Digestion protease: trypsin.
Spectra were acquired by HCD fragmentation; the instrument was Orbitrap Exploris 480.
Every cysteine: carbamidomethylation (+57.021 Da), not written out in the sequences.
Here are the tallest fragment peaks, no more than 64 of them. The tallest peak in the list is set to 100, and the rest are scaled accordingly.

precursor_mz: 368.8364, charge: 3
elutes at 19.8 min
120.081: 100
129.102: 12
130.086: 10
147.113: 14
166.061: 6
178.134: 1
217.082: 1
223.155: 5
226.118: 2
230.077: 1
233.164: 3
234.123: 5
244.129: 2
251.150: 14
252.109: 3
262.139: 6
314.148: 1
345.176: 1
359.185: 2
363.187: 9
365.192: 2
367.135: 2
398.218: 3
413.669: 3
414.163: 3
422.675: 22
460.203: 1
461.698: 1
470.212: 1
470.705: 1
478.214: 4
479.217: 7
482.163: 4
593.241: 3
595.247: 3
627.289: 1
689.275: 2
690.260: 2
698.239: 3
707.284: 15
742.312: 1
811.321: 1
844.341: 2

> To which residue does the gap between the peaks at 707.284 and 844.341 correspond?
The gap comes to 137.057. The residue that fits is histidine (H), residue mass 137.059.

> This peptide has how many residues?
Its length is 9 residues.

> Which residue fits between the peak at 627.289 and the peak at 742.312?
The gap equals 115.023 and corresponds to aspartate (D), which has a residue mass of 115.027.

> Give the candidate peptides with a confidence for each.
FLHNDDTDK (99%)

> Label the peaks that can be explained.
120.081 → immonium F
129.102 → y1-H2O
130.086 → y1-NH3
147.113 → y1
217.082 → internal DT
223.155 → internal LH-CO
230.077 → internal ND
233.164 → a2
244.129 → y2-H2O
251.150 → internal LH
252.109 → internal HN
262.139 → y2
314.148 → b5 2+
345.176 → y3-H2O
363.187 → y3
365.192 → internal LHN
367.135 → internal HND
398.218 → b3
413.669 → b7-NH3 2+
414.163 → y7-NH3 2+
422.675 → y7 2+
460.203 → y4-H2O
470.212 → y8-H2O 2+
470.705 → y8-NH3 2+
478.214 → y4
479.217 → y8 2+
482.163 → internal HNDD
593.241 → y5
627.289 → b5
689.275 → y6-H2O
690.260 → y6-NH3
707.284 → y6
742.312 → b6
844.341 → y7

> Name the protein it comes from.
Uncharacterized protein LOC113498027 isoform X1 (LOC113506941, A0A7E5WXL0), residues 31 to 39; number of other genes with the same peptide: 1.

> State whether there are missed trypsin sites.
No.

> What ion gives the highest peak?
You are looking at immonium F at m/z 120.081, which corresponds to the immonium ion of phenylalanine.

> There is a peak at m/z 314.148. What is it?
m/z 314.148 = b5 2+; the first 5 residues (FLHND), charge 2+.